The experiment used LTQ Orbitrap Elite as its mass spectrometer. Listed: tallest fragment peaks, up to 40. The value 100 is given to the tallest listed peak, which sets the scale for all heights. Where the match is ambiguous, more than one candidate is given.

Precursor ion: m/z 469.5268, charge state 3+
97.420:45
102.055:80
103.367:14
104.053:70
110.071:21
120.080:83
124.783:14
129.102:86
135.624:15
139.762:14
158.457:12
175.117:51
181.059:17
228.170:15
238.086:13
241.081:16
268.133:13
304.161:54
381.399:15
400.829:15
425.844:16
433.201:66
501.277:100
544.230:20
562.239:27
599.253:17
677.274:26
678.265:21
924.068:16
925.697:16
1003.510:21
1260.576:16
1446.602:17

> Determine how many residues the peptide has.
11 residues.

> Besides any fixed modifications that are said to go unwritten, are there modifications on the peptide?
Yes, namely phosphorylation on S3.

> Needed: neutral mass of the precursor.
Evaluating 3 × (m/z − 1.00728) gives 1405.559 Da.

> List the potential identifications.
KVS[Phospho]FGMDEEER [99%]

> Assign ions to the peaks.
102.055 → immonium E
104.053 → immonium M
120.080 → immonium F
175.117 → y1
228.170 → b2
304.161 → y2
433.201 → y3
501.277 → b5-H3PO4
544.230 → y4-H2O
562.239 → y4
599.253 → b5
677.274 → y5
678.265 → y5 M+1

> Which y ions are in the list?
y1, y2, y3, y4 and y5.

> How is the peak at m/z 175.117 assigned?
The ion y1 accounts for m/z 175.117: the last residue (R), charge 1+.